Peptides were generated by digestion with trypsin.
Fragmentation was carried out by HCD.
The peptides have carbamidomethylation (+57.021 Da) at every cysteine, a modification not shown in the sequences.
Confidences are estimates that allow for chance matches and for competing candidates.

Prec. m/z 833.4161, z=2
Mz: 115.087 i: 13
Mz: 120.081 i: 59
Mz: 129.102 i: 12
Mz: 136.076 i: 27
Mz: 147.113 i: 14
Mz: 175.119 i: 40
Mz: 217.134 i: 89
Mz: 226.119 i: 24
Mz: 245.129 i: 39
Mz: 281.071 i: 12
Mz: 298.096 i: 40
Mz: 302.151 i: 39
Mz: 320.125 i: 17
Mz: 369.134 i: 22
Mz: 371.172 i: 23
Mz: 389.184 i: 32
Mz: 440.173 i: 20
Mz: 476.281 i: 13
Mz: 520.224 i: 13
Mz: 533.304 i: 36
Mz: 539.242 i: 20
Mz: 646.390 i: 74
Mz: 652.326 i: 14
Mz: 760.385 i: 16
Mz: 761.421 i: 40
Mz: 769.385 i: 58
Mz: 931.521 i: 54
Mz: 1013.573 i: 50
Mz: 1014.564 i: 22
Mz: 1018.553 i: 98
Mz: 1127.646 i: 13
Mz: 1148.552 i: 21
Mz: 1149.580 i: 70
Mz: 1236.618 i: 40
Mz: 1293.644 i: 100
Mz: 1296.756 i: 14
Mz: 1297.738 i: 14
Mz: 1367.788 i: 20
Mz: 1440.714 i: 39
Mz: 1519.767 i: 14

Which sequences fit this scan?
1. GAPFGSMSVADLGSLTR - confident

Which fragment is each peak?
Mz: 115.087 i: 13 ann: ?
Mz: 120.081 i: 59 ann: imm. F
Mz: 129.102 i: 12 ann: ?
Mz: 136.076 i: 27 ann: ?
Mz: 147.113 i: 14 ann: ?
Mz: 175.119 i: 40 ann: y1
Mz: 217.134 i: 89 ann: int. PF-CO
Mz: 226.119 i: 24 ann: b3
Mz: 245.129 i: 39 ann: int. PF
Mz: 281.071 i: 12 ann: ?
Mz: 298.096 i: 40 ann: ?
Mz: 302.151 i: 39 ann: int. PFG
Mz: 320.125 i: 17 ann: ?
Mz: 369.134 i: 22 ann: ?
Mz: 371.172 i: 23 ann: ?
Mz: 389.184 i: 32 ann: int. PFGS
Mz: 440.173 i: 20 ann: ?
Mz: 476.281 i: 13 ann: y4
Mz: 520.224 i: 13 ann: int. PFGSM
Mz: 533.304 i: 36 ann: y5
Mz: 539.242 i: 20 ann: ?
Mz: 646.390 i: 74 ann: y6
Mz: 652.326 i: 14 ann: ?
Mz: 760.385 i: 16 ann: y15-H2O^2
Mz: 761.421 i: 40 ann: y7
Mz: 769.385 i: 58 ann: y15^2
Mz: 931.521 i: 54 ann: y9
Mz: 1013.573 i: 50 ann: ?
Mz: 1014.564 i: 22 ann: ?
Mz: 1018.553 i: 98 ann: y10
Mz: 1127.646 i: 13 ann: ?
Mz: 1148.552 i: 21 ann: ?
Mz: 1149.580 i: 70 ann: y11
Mz: 1236.618 i: 40 ann: y12
Mz: 1293.644 i: 100 ann: y13
Mz: 1296.756 i: 14 ann: ?
Mz: 1297.738 i: 14 ann: ?
Mz: 1367.788 i: 20 ann: ?
Mz: 1440.714 i: 39 ann: y14
Mz: 1519.767 i: 14 ann: y15-H2O